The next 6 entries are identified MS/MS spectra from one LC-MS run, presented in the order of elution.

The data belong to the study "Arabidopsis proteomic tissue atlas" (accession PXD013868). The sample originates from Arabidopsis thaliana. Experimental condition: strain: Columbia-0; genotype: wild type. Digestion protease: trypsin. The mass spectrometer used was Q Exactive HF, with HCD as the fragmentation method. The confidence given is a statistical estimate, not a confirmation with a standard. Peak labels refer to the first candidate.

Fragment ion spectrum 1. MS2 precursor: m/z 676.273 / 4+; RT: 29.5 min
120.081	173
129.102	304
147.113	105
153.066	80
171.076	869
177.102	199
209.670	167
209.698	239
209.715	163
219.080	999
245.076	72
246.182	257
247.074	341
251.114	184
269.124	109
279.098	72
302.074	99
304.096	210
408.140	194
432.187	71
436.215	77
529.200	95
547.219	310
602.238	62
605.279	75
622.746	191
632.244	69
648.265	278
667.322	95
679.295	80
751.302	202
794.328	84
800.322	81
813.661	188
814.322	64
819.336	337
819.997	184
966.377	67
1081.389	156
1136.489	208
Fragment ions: 436.215 y4, 679.295 y6, 794.328 y7, 966.377 y9, 1081.389 y10, 751.302 y20+++, 800.322 y21+++, 819.336 y22+++, 247.074 b2, 304.096 b3, 814.322 b22+++, 219.080 a2, 120.081 immonium F
Candidate: DMGFDDNNNNKNNKDGDDENSSSR (prob. 90%)
Protein match: Rho GDP-dissociation inhibitor 1 (GDI1, Q9SFC6); Order not fixed by the main ion series: D1-M2, D5-K14, G16-D17, E19-N20, S23-R24

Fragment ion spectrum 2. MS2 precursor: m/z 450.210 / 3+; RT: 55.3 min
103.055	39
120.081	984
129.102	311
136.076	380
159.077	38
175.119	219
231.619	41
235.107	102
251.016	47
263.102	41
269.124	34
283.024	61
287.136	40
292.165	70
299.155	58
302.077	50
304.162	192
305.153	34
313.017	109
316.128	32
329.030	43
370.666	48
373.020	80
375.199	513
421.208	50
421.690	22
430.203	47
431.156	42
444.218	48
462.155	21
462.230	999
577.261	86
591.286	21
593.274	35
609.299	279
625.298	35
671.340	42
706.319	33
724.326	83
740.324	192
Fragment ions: 175.119 y1, 304.162 y2, 375.199 y3, 462.230 y4, 231.619 y4++, 609.299 y5, 305.153 y5++, 724.326 y6, 292.165 b2, 421.208 b3, 625.298 b5, 740.324 b6, 370.666 b6++, 287.136 y2-NH3, 444.218 y4-H2O, 591.286 y5-H2O, 706.319 y6-H2O, 159.077 internal SA, 235.107 internal FS, 263.102 internal FD, 120.081 immonium F, 136.076 immonium Y
Candidate: YKEGFDFSAER (prob. 99%)
Order not fixed by the main ion series: Y1-K2, G4-F5

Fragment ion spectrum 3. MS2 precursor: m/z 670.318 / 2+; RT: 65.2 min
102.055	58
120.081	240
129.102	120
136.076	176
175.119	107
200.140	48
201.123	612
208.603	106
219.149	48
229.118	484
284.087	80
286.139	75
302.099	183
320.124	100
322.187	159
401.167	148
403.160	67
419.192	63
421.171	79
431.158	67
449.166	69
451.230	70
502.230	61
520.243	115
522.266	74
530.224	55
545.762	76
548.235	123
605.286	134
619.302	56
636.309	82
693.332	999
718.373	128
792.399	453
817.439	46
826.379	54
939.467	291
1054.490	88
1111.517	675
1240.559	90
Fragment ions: 175.119 y1, 322.187 y2, 451.230 y3, 522.266 y4, 636.309 y5, 693.332 y6, 792.399 y7, 939.467 y8, 1054.490 y9, 1111.517 y10, 1240.559 y11, 229.118 b2, 286.139 b3, 401.167 b4, 548.235 b5, 530.224 b5-H2O, 201.123 a2, 520.243 a5, 284.087 internal EGD-H2O, 302.099 internal EGD, 320.124 internal GDF, 419.192 internal GDFV, 449.166 internal EGDF, 102.055 immonium E, 120.081 immonium F
Candidate: VEGDFVGNAEFR (prob. 99%)
Order not fixed by the main ion series: none

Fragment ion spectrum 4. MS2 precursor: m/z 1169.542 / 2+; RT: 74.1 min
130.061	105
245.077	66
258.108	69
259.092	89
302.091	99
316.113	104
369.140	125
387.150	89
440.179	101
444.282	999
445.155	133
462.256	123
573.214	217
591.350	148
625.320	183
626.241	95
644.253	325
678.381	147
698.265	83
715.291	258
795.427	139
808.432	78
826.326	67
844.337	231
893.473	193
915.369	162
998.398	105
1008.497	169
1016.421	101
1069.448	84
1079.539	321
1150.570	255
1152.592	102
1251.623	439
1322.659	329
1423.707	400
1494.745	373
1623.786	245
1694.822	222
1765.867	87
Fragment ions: 444.282 y4, 591.350 y5, 678.381 y6, 893.473 y8, 1008.497 y9, 1079.539 y10, 1150.570 y11, 1251.623 y12, 1322.659 y13, 1423.707 y14, 1494.745 y15, 1623.786 y16, 1694.822 y17, 1765.867 y18, 316.113 b3, 445.155 b4, 573.214 b5, 644.253 b6, 715.291 b7, 844.337 b8, 915.369 b9, 1016.421 b10, 626.241 b6-H2O, 698.265 b7-NH3, 826.326 b8-H2O, 998.398 b10-H2O, 1069.448 b11-H2O, 245.077 internal DE, 258.108 internal EQ, 259.092 internal EE, 369.140 internal EEQ-H2O, 387.150 internal EEQ
Candidate: ADEEQAAEATATAADSQSFPSLK (prob. 99%)
Order not fixed by the main ion series: A1-E3, S16-Q17, P20-K23

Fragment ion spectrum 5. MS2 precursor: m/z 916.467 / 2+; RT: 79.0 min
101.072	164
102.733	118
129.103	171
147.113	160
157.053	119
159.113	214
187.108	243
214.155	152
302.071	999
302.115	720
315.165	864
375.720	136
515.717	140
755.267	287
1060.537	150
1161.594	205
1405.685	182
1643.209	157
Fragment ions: 147.113 y1, 1060.537 y9, 1161.594 y10, 187.108 b2, 315.165 b3, 129.103 y1-H2O, 159.113 a2, 101.072 immonium Q
Candidate: SVQINETTDLNELVEK (prob. 90%)
Protein match: ATP-citrate synthase alpha chain protein 1 (ACLA-1, Q9SGY2); Order not fixed by the main ion series: S1-V2, I4-E6, T8-E15

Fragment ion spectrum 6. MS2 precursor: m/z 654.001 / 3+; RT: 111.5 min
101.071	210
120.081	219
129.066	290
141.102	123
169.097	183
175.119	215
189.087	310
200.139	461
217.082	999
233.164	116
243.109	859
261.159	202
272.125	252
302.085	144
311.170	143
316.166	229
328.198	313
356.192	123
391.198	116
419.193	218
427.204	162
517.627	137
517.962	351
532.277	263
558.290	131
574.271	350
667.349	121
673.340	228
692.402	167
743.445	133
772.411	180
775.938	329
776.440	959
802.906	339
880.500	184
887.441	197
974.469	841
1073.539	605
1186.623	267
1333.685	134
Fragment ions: 175.119 y1, 427.204 y3, 574.271 y4, 673.340 y5, 772.411 y6, 887.441 y7, 974.469 y8, 1073.539 y9, 1186.623 y10, 1333.685 y11, 667.349 y11++, 802.906 y14++, 129.066 b2, 243.109 b3, 356.192 b4, 101.071 a2, 328.198 a4, 233.164 internal FL-CO, 261.159 internal FL, 272.125 internal GDV, 419.193 internal GDVF, 120.081 immonium F
Candidate: GANIGDVFLVSDVVFHDR (prob. 99%)
Order not fixed by the main ion series: G1-A2, G5-V7, H16-D17